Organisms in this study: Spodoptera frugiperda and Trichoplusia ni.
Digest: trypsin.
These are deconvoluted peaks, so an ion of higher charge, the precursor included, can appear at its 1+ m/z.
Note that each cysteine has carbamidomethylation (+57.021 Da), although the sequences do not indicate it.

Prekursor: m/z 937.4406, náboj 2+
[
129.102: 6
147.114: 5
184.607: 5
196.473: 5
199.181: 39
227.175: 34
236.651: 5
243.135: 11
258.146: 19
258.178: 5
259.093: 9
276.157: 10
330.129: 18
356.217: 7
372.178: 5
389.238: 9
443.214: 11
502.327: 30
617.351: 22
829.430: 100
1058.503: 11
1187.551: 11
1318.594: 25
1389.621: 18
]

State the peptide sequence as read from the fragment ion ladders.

The neutral mass of the precursor (m/z 937.4406, 2+) is 1872.867 Da.

Starting from water plus a proton (19.018), the y series reads from the C-terminus:
y1 147.114: +128.096 = K
y2 276.157: +129.043 = E
y3 389.238: +113.081 = L/I
y4 502.327: +113.089 = L/I
y5 617.351: +115.024 = a gap consistent with D
y7 829.430: +212.079 = a gap consistent with D + P
y9 1058.503: +229.073 = a gap consistent with D + N
y10 1187.551: +129.048 = E
y11 1318.594: +131.043 = M
y12 1389.621: +71.027 = A
Delta mass, final y ion to intact peptide (MH+): 484.25 = an unread stretch

b ions: N-terminus first, starting mass one proton (1.007):
b2 227.175: +226.168 = a gap consistent with L/I + L/I
b3 356.217: +129.042 = E

The complement of y 1389.621 lies 129.04 from b 356.217: E

Together the steps give [226.168 Da]EEAME[229.073 Da][212.079 Da][115.024 Da]LLEK, with each open stretch written as its mass. L stands for leucine or isoleucine, which have the same mass.

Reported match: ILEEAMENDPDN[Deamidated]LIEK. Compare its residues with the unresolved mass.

IL accounts for the 226.168 gap (calc. 226.168).
ND accounts for the 229.073 gap (calc. 229.070).
PD accounts for the 212.079 gap (calc. 212.080).
N[Deamidated] accounts for the 115.024 gap (calc. 115.027).
Its calculated mass is 1872.866 Da, and the precursor gives 1872.867.

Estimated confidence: secure, 99%
Peaks accounted for: 129.102 is y(1)-H2O | 147.114 is y(1) | 199.181 is a(2) | 227.175 is b(2) | 243.135 is internal LE | 258.146 is y(2)-H2O | 259.093 is internal EE | 276.157 is y(2) | 330.129 is internal EEA | 356.217 is b(3) | 372.178 is internal LEE | 389.238 is y(3) | 443.214 is internal LEEA | 502.327 is y(4) | 617.351 is y(5) | 829.430 is y(7) | 1058.503 is y(9) | 1187.551 is y(10) | 1318.594 is y(11) | 1389.621 is y(12)